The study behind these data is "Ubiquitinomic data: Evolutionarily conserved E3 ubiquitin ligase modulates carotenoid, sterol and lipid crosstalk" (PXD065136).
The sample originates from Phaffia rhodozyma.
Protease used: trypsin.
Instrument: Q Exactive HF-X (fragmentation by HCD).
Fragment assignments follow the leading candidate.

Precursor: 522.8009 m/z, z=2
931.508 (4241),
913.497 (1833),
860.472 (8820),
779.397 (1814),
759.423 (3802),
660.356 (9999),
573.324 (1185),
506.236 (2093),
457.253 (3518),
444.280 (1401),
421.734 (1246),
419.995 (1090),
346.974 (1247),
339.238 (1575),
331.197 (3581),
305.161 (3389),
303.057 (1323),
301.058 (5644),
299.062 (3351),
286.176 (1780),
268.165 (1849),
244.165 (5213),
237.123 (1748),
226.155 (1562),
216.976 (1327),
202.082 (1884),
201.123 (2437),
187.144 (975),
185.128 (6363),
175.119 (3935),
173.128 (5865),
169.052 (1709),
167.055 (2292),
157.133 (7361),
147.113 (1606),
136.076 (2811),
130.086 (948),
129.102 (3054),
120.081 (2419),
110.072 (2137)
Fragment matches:
* 147.113 = y1 +K
* 244.165 = y2 +P
* 331.197 = y3 +S
* 444.280 = y4 +L
* 573.324 = y5 +E
* 660.356 = y6 +S
* 759.423 = y7 +V
* 860.472 = y8 +T
* 931.508 = y9 +A
* 185.128 = b2 +IA
* 286.176 = b3 +T
* 129.102 = y1-H2O
* 130.086 = y1-NH3
* 226.155 = y2-H2O
* 421.734 = y8-H2O++
* 913.497 = y9-H2O
* 457.253 = y9-H2O++
* 268.165 = b3-H2O
* 157.133 = a2
* 173.128 = int TV-CO
* 201.123 = int TV
Candidate: IATVSELSPK
Probability: 99%
Matched intensity: 64%
Bond coverage: 9 of 9
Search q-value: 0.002
Organism: Phaffia rhodozyma
Measured neutral mass: 1043.587 Da
Termini: one end was not made by the enzyme